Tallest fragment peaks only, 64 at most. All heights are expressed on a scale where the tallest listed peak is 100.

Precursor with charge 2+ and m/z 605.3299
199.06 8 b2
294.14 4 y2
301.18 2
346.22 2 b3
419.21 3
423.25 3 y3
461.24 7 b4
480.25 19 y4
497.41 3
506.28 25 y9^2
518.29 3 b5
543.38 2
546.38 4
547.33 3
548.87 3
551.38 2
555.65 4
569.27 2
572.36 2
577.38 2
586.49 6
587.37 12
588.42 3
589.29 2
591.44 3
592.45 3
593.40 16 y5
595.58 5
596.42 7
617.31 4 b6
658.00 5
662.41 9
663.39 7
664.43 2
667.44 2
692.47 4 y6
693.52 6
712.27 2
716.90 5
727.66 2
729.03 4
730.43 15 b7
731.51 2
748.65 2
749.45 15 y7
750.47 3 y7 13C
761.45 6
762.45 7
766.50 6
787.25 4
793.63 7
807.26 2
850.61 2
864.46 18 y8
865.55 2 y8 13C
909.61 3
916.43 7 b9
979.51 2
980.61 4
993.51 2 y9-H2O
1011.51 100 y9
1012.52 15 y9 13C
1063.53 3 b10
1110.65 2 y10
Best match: VVFDGVLGEFK (confidence 99%)
Mods: none
Formula: C58H88N12O16
Precursor error: +0.9 ppm
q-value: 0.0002
Precursor neutral mass: 1208.645 Da

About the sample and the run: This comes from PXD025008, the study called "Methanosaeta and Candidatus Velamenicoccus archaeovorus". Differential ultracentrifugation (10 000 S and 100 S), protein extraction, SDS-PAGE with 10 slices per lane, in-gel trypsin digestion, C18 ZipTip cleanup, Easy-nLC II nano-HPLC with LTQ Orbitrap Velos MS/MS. Cleavage enzyme: trypsin. The peptide ions were fragmented by CID; the mass spectrometer was LTQ Orbitrap Velos. Low-resolution MS/MS; allow 0.5 m/z on fragment masses.